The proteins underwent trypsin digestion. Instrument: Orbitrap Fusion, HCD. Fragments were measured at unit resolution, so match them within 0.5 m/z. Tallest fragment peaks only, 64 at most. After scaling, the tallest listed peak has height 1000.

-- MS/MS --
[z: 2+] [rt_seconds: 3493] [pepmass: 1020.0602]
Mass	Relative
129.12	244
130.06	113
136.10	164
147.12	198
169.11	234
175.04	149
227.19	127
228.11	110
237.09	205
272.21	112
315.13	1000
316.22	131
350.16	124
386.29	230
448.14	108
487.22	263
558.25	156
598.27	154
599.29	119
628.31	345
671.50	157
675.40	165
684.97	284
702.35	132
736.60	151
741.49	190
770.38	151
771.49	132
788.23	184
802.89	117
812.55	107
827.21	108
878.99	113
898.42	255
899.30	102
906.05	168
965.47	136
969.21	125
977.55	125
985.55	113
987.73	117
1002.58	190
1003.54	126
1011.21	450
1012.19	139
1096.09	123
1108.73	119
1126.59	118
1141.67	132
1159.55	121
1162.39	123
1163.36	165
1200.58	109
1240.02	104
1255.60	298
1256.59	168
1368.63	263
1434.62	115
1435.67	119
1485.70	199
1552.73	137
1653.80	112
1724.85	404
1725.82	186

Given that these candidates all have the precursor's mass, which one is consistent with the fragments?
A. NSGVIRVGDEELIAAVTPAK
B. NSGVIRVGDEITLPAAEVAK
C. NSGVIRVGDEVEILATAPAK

Candidate C.

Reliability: high
Fragment annotation: 129.12 y1-H2O | 147.12 y1 | 315.13 y3 | 386.29 y4 | 487.22 y5 | 558.25 y6 | 628.31 b12^2 | 671.50 y7 | 684.97 b13^2 | 741.49 b14^2 | 898.42 b9 | 899.30 b9+i | 1011.21 precursor-H2O^2 | 1126.59 b11 | 1141.67 y11 | 1255.60 b12 | 1256.59 y12 | 1368.63 b13 | 1552.73 b15 | 1653.80 b16 | 1724.85 b17 | 1725.82 b17+i